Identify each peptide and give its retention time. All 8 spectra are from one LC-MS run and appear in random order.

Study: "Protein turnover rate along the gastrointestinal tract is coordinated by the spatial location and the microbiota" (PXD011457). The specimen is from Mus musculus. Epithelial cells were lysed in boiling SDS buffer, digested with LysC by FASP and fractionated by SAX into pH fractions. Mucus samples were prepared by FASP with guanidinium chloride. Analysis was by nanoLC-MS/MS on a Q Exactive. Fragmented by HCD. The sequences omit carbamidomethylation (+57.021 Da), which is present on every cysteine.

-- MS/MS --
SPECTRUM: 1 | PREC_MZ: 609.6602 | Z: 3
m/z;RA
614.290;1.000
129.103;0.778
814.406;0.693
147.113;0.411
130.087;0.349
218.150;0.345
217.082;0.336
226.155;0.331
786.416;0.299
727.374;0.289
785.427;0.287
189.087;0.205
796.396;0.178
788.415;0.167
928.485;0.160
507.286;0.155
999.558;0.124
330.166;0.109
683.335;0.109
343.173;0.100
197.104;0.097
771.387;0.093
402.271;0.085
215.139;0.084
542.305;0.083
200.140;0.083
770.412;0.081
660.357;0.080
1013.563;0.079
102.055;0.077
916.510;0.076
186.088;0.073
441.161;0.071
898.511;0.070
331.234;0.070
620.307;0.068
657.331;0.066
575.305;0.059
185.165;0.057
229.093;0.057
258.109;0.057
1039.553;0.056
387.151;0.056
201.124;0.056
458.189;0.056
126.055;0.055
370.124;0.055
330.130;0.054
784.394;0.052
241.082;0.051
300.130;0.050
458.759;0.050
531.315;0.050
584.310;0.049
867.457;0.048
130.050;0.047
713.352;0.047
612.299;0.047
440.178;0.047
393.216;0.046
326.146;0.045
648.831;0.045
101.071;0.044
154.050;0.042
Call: [+42.0106]-SGRVGDLSPKQEEALAK 0.99
Annotation: 101.071 (imm Q) | 102.055 (a1) | 129.103 (y1-H2O) | 130.050 (b1) | 130.087 (y1-NH3) | 147.113 (y1) | 200.140 (y2-H2O) | 201.124 (y2-NH3) | 218.150 (y2) | 226.155 (int PK) | 258.109 (int QE) | 326.146 (b3-NH3) | 330.130 (int EEA) | 331.234 (y3) | 343.173 (b3) | 387.151 (int QEE) | 402.271 (y4) | 458.189 (int QEEA) | 458.759 (y8 2+) | 507.286 (y9 2+) | 531.315 (y5) | 575.305 (b11-H2O 2+) | 584.310 (b11 2+) | 612.299 (int PKQEE) | 614.290 (b6) | 648.831 (b12 2+) | 660.357 (y6) | 683.335 (int PKQEEA) | 713.352 (b13 2+) | 727.374 (b7) | 770.412 (y7-H2O) | 771.387 (y7-NH3) | 786.416 (a8) | 788.415 (y7) | 796.396 (b8-H2O) | 814.406 (b8) | 916.510 (y8) | 1013.563 (y9) | 1039.553 (b10)
Recorded at 56.9 min

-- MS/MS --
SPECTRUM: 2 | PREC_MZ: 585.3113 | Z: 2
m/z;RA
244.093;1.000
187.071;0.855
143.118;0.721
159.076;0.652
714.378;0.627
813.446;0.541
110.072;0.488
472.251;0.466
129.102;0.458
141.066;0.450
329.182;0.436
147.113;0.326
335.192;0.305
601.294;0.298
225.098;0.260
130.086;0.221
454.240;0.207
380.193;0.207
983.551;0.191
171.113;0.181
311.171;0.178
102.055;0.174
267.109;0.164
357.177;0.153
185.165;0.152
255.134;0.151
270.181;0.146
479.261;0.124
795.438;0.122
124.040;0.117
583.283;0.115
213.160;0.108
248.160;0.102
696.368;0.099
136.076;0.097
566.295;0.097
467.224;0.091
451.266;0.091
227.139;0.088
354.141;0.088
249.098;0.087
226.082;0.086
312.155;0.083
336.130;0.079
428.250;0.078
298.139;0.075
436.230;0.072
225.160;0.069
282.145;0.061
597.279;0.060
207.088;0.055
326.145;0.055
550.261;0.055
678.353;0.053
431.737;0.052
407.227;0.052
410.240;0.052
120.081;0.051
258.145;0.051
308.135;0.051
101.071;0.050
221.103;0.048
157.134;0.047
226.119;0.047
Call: GEGLVLEHSTK 0.99
Annotation: 102.055 (imm E) | 110.072 (imm H) | 129.102 (y1-H2O) | 130.086 (y1-NH3) | 143.118 (int GL-CO) | 147.113 (y1) | 159.076 (a2) | 171.113 (int GL) | 185.165 (int LV-CO) | 187.071 (b2) | 207.088 (int HS-H2O) | 213.160 (int LV) | 225.098 (int HS) | 226.082 (b3-H2O) | 244.093 (b3) | 248.160 (y2) | 249.098 (int EH-H2O) | 267.109 (int EH) | 270.181 (int GLV) | 308.135 (int HST-H2O) | 326.145 (int HST) | 329.182 (a4) | 335.192 (y3) | 336.130 (int EHS-H2O) | 354.141 (int EHS) | 357.177 (b4) | 380.193 (int LEH) | 407.227 (y7 2+) | 454.240 (y4-H2O) | 467.224 (int LEHS) | 472.251 (y4) | 479.261 (int VLEH) | 583.283 (y5-H2O) | 601.294 (y5) | 696.368 (y6-H2O) | 714.378 (y6) | 795.438 (y7-H2O) | 813.446 (y7) | 983.551 (y9)
Recorded at 23.4 min

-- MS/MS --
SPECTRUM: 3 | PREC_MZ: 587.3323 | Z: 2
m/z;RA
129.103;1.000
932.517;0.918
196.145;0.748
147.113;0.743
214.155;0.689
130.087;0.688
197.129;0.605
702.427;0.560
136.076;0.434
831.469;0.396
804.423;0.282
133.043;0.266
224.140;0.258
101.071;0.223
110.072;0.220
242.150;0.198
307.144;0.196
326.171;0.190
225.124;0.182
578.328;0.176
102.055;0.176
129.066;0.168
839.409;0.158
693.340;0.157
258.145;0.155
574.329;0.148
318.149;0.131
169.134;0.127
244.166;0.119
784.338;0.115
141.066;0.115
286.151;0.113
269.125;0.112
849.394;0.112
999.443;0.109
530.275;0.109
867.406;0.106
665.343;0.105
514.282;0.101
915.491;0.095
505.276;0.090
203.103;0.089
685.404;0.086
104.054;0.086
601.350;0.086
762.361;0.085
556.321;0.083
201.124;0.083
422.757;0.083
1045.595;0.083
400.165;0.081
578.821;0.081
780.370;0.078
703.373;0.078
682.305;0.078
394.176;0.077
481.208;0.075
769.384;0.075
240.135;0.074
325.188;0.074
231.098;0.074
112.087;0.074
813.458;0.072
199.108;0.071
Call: QLTEGTRLQK 0.99
Annotation: 101.071 (a1) | 102.055 (imm E) | 112.087 (imm R-NH3) | 129.103 (y1-H2O) | 130.087 (y1-NH3) | 147.113 (y1) | 203.103 (int TE-CO) | 214.155 (a2) | 224.140 (b2-H2O) | 225.124 (b2-NH3) | 231.098 (int TE) | 242.150 (b2) | 258.145 (y2-NH3) | 325.188 (b3-H2O) | 326.171 (b3-NH3) | 505.276 (b9-H2O 2+) | 514.282 (b9 2+) | 578.328 (parent-H2O 2+) | 578.821 (parent-NH3 2+) | 685.404 (y6-NH3) | 702.427 (y6) | 769.384 (b7-NH3) | 813.458 (y7-H2O) | 831.469 (y7) | 915.491 (y8-NH3) | 932.517 (y8) | 1045.595 (y9)
Recorded at 16.1 min

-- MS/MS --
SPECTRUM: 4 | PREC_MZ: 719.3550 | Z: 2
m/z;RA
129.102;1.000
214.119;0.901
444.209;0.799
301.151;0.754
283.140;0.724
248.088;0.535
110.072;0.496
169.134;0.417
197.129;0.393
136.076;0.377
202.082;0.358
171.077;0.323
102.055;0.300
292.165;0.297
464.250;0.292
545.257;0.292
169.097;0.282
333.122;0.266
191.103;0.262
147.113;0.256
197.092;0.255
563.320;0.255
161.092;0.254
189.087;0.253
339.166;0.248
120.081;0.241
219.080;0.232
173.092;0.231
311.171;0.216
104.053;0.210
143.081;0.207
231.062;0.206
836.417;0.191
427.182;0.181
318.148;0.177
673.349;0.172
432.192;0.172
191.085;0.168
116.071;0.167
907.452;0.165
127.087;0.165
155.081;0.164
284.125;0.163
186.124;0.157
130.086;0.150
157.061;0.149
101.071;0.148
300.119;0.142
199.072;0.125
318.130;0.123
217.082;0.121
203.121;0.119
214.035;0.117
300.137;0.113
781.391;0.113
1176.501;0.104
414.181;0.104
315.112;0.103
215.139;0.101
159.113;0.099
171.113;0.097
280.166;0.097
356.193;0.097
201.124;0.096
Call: VNSMVAYKTPVND 0.99
Annotation: 104.053 (imm M) | 136.076 (imm Y) | 186.124 (a2) | 197.092 (b2-NH3) | 214.119 (b2) | 231.062 (y2-NH3) | 248.088 (y2) | 283.140 (b3-H2O) | 284.125 (b3-NH3) | 300.137 (int SMV-H2O) | 301.151 (b3) | 311.171 (int PVN) | 315.112 (int NSM-H2O) | 318.148 (int SMV) | 333.122 (int NSM) | 414.181 (b4-H2O) | 427.182 (y4-NH3) | 432.192 (b4) | 444.209 (y4) | 464.250 (int AYKT) | 545.257 (y5) | 673.349 (y6) | 836.417 (y7) | 907.452 (y8)
Recorded at 57.6 min

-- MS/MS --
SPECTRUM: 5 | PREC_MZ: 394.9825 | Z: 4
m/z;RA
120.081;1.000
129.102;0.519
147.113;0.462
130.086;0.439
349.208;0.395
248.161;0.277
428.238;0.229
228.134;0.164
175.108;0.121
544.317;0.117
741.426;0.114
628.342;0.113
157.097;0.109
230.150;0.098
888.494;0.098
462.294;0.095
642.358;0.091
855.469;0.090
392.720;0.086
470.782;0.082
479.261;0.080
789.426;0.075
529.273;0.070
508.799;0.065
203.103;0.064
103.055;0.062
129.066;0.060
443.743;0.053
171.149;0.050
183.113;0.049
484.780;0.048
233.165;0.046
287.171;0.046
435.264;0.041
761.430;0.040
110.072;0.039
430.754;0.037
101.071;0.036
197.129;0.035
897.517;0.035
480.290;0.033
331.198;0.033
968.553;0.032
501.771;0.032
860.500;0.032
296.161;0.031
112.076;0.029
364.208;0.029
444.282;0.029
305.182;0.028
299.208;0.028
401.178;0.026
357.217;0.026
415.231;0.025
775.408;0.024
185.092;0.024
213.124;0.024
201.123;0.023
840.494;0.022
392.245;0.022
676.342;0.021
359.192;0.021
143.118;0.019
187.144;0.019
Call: AGVVKREDLFITTK 0.99
Annotation: 101.071 (a2) | 120.081 (imm F) | 129.066 (b2) | 129.102 (y1-H2O) | 130.086 (y1-NH3) | 147.113 (y1) | 157.097 (int GV) | 175.108 (y3 2+) | 185.092 (int TT-H2O) | 203.103 (int TT) | 228.134 (b3) | 230.150 (y2-H2O) | 248.161 (y2) | 305.182 (y5 2+) | 331.198 (y3-H2O) | 349.208 (y3) | 401.178 (int RED) | 428.238 (b8 2+) | 444.282 (y4-H2O) | 462.294 (y4) | 484.780 (b9 2+) | 529.273 (int KRED) | 855.469 (b8) | 968.553 (b9)
Recorded at 51.5 min

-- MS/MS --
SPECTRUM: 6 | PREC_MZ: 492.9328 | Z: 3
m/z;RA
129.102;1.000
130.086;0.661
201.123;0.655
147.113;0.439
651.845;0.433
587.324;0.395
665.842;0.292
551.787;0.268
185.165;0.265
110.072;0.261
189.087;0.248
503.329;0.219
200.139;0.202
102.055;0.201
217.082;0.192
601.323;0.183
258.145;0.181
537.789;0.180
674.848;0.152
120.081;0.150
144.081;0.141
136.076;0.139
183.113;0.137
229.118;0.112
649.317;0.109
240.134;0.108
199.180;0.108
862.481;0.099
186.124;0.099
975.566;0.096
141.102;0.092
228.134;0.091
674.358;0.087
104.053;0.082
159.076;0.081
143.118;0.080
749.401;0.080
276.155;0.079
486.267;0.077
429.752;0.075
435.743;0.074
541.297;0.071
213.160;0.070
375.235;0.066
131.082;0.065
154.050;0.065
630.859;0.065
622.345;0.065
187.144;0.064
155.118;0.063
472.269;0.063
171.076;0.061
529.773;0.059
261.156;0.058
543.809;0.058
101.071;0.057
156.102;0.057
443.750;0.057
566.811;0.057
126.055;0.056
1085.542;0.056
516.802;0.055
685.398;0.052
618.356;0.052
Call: SELDRLRTMVEK 0.99
Annotation: 102.055 (imm E) | 104.053 (imm M) | 129.102 (y1-H2O) | 130.086 (y1-NH3) | 147.113 (y1) | 189.087 (a2) | 217.082 (b2) | 258.145 (y2-H2O) | 276.155 (y2) | 435.743 (b7 2+) | 486.267 (b8 2+) | 516.802 (y8 2+) | 551.787 (b9 2+) | 601.323 (b10 2+) | 622.345 (y10-NH3 2+) | 630.859 (y10 2+) | 665.842 (b11 2+) | 1085.542 (b9-NH3)
Recorded at 83.3 min

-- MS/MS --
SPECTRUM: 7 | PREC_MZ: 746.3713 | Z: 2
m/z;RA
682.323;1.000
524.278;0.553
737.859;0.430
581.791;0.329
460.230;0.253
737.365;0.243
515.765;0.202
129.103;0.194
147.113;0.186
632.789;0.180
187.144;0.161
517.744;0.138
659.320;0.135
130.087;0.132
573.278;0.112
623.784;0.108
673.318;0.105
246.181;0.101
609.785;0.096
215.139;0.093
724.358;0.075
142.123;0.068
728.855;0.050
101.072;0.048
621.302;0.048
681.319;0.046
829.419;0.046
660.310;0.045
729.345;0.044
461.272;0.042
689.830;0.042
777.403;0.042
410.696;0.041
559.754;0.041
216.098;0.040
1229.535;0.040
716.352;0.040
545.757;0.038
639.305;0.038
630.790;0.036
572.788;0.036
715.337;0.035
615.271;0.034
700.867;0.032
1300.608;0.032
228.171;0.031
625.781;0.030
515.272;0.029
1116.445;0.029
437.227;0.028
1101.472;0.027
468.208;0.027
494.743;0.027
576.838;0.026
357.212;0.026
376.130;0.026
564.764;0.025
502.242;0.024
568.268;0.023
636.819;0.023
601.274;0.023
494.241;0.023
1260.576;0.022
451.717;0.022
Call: ITDDNRRCSQVK 0.99
Annotation: 101.072 (imm Q) | 129.103 (y1-H2O) | 130.087 (y1-NH3) | 147.113 (y1) | 187.144 (a2) | 215.139 (b2) | 216.098 (int SQ) | 228.171 (y2-H2O) | 246.181 (y2) | 357.212 (y3-NH3) | 376.130 (int CSQ) | 461.272 (y4) | 515.272 (y8-H2O 2+) | 515.765 (y8-NH3 2+) | 524.278 (y8 2+) | 559.754 (b9 2+) | 572.788 (y9-H2O 2+) | 573.278 (y9-NH3 2+) | 581.791 (y9 2+) | 615.271 (b10-NH3 2+) | 621.302 (y5) | 623.784 (b10 2+) | 630.790 (y10-NH3 2+) | 639.305 (y10 2+) | 673.318 (b11 2+) | 681.319 (y11-NH3 2+) | 689.830 (y11 2+) | 715.337 (b6) | 737.365 (parent-H2O 2+) | 737.859 (parent-NH3 2+) | 777.403 (y6) | 1101.472 (b9-NH3) | 1229.535 (b10-NH3) | 1260.576 (y10-NH3)
Recorded at 5.9 min

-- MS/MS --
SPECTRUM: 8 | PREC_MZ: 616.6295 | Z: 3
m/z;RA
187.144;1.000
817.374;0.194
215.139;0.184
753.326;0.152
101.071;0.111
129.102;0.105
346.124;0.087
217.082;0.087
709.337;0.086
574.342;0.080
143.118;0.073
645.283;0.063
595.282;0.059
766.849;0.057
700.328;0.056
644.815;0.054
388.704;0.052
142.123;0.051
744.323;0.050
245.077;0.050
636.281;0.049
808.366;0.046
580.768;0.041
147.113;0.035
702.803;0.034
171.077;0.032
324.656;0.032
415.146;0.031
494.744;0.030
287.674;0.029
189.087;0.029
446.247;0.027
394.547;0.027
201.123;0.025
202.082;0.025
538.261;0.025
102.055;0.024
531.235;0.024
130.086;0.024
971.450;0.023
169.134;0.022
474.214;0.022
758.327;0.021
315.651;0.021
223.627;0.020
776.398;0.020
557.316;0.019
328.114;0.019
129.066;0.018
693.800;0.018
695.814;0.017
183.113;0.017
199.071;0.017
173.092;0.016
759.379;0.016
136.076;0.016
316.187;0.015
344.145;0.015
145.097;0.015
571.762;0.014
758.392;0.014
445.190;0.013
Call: TLTDEVNSPDSDRRDK 0.99
Annotation: 102.055 (imm E) | 129.102 (y1-H2O) | 130.086 (y1-NH3) | 147.113 (y1) | 187.144 (a2) | 189.087 (int TD-CO) | 199.071 (int TD-H2O) | 202.082 (int NS) | 215.139 (b2) | 217.082 (int TD) | 245.077 (int DE) | 287.674 (y4 2+) | 316.187 (b3) | 328.114 (int TDE-H2O) | 344.145 (int DEV) | 346.124 (int TDE) | 388.704 (y6 2+) | 415.146 (int PDSD) | 445.190 (int TDEV) | 494.744 (y8 2+) | 538.261 (y9 2+) | 557.316 (y4-NH3) | 574.342 (y4) | 595.282 (y10 2+) | 644.815 (y11 2+) | 700.328 (y12-H2O 2+) | 709.337 (y12 2+) | 758.392 (y6-H2O) | 759.379 (y6-NH3) | 766.849 (y13 2+) | 776.398 (y6) | 808.366 (y14-H2O 2+) | 817.374 (y14 2+) | 971.450 (y8-NH3)
Recorded at 24.1 min